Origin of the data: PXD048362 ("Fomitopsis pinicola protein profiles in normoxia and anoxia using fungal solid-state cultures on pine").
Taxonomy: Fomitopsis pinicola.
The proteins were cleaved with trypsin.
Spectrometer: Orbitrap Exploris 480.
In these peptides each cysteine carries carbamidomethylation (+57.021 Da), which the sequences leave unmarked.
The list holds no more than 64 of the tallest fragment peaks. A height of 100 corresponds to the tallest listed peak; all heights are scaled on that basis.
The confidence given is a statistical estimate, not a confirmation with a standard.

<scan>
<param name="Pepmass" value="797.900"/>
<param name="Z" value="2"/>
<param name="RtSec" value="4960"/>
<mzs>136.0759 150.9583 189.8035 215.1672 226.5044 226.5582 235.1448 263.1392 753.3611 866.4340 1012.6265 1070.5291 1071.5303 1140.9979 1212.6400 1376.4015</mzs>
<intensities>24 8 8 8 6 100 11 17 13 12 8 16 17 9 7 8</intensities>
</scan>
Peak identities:
  136.08 imm(Y)
  235.14 a2
  263.14 b2
  753.36 y7
  866.43 y8
  1070.53 y10
  1071.53 y10 isotope
Interpretation: VYYVGFIGTFSGER (0.90)
Elemental formula: C76H107N17O21
Calculated monoisotopic mass: 1593.7827 Da
Explained intensity: 41%
Bonds covered: 4 of 13
Source protein: PITH domain-containing protein (FOMPIDRAFT_1062149, S8DVU1)
Observed mass: 1593.785 Da